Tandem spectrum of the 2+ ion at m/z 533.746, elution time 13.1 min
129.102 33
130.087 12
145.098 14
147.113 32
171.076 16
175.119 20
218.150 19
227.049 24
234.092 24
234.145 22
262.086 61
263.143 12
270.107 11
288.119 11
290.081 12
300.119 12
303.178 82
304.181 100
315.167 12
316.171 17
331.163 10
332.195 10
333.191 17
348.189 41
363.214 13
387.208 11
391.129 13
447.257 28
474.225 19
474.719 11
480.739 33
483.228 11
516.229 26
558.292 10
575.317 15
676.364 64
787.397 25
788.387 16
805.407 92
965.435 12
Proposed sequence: TC(+57.02)ETQVNSK
Reliability: 99%
Modified residues: carbamidomethylation on C2
Chemical formula: C41H71N13O18S
Explained intensity: 52%
Cleavages seen: 8 of 8
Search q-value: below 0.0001
Protein match: Complement component c3-1 (C3, F8R8R0)
Location: 1519-1527
Species: Dicentrarchus labrax
Neutral mass: 1065.477 Da
Order not shown by the fragments: none
Ion assignments: y7 805.407, y6 676.364, b2 262.086, y3 348.189, y1-H2O 129.102, y1 147.113, y4 447.257, y7-H2O 787.397, a2 234.092, y2 234.145, y7-NH3 788.387, y5 575.317, b3 391.129, y8 965.435, C(+57.02)E internal 290.081, y1-NH3 130.087, y8^2+ 483.228, y3-NH3 331.163, y5-NH3 558.292

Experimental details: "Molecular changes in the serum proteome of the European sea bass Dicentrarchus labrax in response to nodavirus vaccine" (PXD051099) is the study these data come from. Sample: Dicentrarchus labrax. Recorded for this sample: material: blood serum. The enzyme used for digestion was trypsin. Instrument = Orbitrap Exploris 480.